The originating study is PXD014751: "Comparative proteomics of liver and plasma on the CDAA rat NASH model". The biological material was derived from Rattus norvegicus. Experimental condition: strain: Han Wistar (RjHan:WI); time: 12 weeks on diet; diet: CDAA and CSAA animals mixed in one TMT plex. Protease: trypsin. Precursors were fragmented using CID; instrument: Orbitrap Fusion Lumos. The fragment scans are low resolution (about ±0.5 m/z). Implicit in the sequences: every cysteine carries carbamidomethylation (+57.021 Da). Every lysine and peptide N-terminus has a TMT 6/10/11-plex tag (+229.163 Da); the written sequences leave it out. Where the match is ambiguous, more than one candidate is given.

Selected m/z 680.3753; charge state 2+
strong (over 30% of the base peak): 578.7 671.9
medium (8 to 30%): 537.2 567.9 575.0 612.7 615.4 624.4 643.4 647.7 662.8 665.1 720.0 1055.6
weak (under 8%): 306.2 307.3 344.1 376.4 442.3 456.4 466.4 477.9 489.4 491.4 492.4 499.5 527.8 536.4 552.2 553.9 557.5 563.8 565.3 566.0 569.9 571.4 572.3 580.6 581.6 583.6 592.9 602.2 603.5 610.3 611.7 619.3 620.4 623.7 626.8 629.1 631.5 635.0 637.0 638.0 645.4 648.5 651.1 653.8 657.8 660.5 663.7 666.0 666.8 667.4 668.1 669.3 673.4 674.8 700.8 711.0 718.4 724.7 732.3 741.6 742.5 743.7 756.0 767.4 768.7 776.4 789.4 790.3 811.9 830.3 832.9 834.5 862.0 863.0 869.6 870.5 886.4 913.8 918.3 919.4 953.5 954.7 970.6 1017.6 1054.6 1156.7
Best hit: LVEGLQGQTW
Chance of being right: 85%
Could also be: something else, probability 15%
Molecular formula: C59[13C]4H99N14[15N]O18
Theoretical neutral mass: 1358.7397 Da
Matched intensity: 26%
From protein: 2-hydroxyacyl-CoA lyase 2 (Ilvbl, A6K931)
Organism: Rattus norvegicus
Stretches of unproven order: G7-Q8, T9-W10
Annotated peaks: 306.2: y2 | 619.3: y5 | 732.3: y6 | 789.4: y7 | 1017.6: y9 | 442.3: b2 | 571.4: b3 | 741.6: b5 | 869.6: b6 | 1054.6: b8 | 610.3: b4-H2O | 671.9: prec-H2O(2+) | 572.3: b3 iso1 | 742.5: b5 iso1 | 790.3: y7 iso1